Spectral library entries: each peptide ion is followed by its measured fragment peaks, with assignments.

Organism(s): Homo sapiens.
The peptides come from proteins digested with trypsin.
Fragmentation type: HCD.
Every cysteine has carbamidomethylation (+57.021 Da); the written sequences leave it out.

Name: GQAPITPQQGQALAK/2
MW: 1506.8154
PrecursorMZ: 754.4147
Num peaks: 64
101.071 3 immonium Q
104.503 6
115.731 3
129.066 3
129.102 10 y1-H2O
130.087 5 y1-NH3
141.102 4 int(AP-CO)
147.113 10 y1
152.034 3
169.061 12 b2-NH3
169.097 7 int(AP)
183.149 32 int(PI-CO)
186.087 60 b2
211.144 26 int(PI)
215.139 6 int(IT)
218.149 10 y2
222.087 4
226.118 2 int(PQ)
240.097 3 b3-NH3
257.124 26 b3
268.165 5
282.180 6 int(API)
294.181 7 int(PIT-H2O)
312.191 31 int(PIT)
325.187 3
331.232 3 y3
337.150 7 b4-NH3
354.177 7 b4
358.171 3
365.218 6
383.229 7 int(APIT)
402.275 4 y4
422.238 3 y8++
467.261 3 b5
470.763 15 y9++
521.289 15 y10++
539.256 3 int(PQQGQ)
540.313 3 a6
551.287 3 b6-NH3
568.308 7 b6
587.352 10 y6
610.292 5 int(PQQGQA)
617.351 7 y12-H2O++
626.356 28 y12++
661.873 10 y13++
715.412 6 y7
723.379 4
739.083 3
794.411 4
826.434 3 y8-NH3
843.463 3 y8
921.467 3
922.497 4
923.488 3 y9-NH3
940.518 100 y9
1041.566 40 y10
1043.555 3
1105.590 3
1154.652 8 y11
1155.628 3
1251.705 28 y12
1253.690 3
1322.764 5
1323.722 3
Confidence in the match: 0.99

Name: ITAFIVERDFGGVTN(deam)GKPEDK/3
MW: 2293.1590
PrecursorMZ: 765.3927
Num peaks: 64
101.071 11
110.072 28
120.081 51 immonium F
129.102 54 y1-H2O
130.086 15 y1-NH3
136.076 28
142.123 25
147.113 27 y1
173.092 12 int(TA)
173.129 10 int(VT-CO)
187.144 89 a2
197.128 67 b2-H2O
201.123 15 int(VT)
203.103 11
215.139 74 b2
216.098 18
219.113 11 int(AF)
226.119 12
227.103 13 int(PE)
233.165 11
262.140 21 y2
268.165 67 b3-H2O
286.176 13 b3
320.160 12 int(TAF)
394.690 11 y7++
405.250 29 a4
433.244 26 b4
445.215 27 y8++
488.234 89 y4
527.247 11
656.308 12
673.352 62 y6
694.340 18
728.028 11
759.377 15
760.866 31 y14++
770.360 11 y7-H2O
788.373 42 y7
816.397 11
825.395 20 y15++
831.426 11
874.924 68 y16++
889.429 37 y8
922.452 12 y17-H2O++
931.467 67 y17++
961.456 11
967.461 16
973.523 20
974.011 20
974.492 16
976.466 14
982.949 11
983.455 21
995.976 13
1005.002 63 y18++
1031.509 17 y19-H2O++
1040.521 100 y19++
1045.531 11
1082.529 13 y20-NH3++
1091.042 46 y20++
1249.609 13 y12
1306.672 21 b12
1405.718 12
1407.662 15
Confidence in the match: 0.99